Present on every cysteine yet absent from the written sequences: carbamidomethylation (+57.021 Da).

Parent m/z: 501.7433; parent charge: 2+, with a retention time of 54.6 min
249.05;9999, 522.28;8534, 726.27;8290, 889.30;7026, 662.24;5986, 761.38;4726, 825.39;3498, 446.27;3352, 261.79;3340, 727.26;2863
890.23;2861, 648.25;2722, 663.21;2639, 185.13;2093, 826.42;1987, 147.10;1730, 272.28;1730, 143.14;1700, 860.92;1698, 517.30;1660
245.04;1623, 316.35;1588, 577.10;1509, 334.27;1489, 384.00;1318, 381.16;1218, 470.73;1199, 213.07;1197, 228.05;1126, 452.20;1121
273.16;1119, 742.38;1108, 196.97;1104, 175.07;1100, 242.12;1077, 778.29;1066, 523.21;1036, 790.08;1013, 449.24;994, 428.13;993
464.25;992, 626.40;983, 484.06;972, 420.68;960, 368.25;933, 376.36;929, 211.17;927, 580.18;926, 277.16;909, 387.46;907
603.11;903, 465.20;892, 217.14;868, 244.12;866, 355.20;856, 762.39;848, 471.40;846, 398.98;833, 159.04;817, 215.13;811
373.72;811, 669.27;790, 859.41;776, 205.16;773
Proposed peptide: LYGM[Oxidation]PFMK (confidence 80%); else LYGMPFM[Oxidation]K (confidence 15%)
The fragments leave the site open.
Protein match: Large ribosomal subunit protein uL5 (rplE, D6GQ60) | Location: 173-180
Matched peaks (best match): 147.10: y1; 249.05: a2; 261.79: y4²⁺; 277.16: b2; 334.27: b3; 522.28: y4; 523.21: y4+i; 669.27: y5; 726.27: y6; 727.26: y6+i; 889.30: y7; 890.23: y7+i

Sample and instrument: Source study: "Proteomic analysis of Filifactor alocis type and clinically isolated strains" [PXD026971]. This one is from Filifactor alocis. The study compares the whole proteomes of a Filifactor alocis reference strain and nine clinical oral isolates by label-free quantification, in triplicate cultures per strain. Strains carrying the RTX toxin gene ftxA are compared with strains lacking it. Sample conditions: material: cells; medium: fastidious anaerobe agar; time: 3 days; extract: tryptic digest (PreOmics iST). Proteins were subjected to digestion with trypsin. Data were collected with HCD fragmentation on Orbitrap Fusion. The fragment scans are low resolution (about ±0.5 m/z).